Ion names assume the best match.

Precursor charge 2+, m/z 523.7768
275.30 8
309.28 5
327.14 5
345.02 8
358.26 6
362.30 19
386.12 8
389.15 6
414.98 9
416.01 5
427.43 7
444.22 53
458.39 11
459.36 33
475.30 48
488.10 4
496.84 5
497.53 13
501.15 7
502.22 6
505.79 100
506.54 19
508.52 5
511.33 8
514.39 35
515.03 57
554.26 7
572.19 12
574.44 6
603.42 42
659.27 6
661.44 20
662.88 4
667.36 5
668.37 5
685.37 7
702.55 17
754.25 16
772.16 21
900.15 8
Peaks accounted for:
275.30 y2 +QK
475.30 y4 +SL
603.42 y5 +Q
702.55 y6 +V
459.36 y8++ +SQ
345.02 b3 +[Acetyl]-SSQ
444.22 b4 +V
572.19 b5 +Q
659.27 b6 +S
772.16 b7 +L
458.39 y4-NH3
685.37 y6-NH3
327.14 b3-H2O
554.26 b5-H2O
754.25 b7-H2O
515.03 precursor-H2O++
Best hit: [Acetyl]-SSQVQSLQK (confident)
Calculated mass: 1045.5404 Da | Share of listed intensity explained: 53% | Cleavages seen: 6 of 8 | Protein: Guanine nucleotide-binding protein subunit gamma (CGI_10026636, K1RVK6) | Organism: Magallana gigas

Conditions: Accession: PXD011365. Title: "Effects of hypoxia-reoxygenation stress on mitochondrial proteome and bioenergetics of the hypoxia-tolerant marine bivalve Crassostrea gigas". Sample origin: Magallana gigas. Sample details: material: gill mitochondria. The protease here was trypsin. These are CID spectra. Fragments were measured at unit resolution, so match them within 0.5 m/z.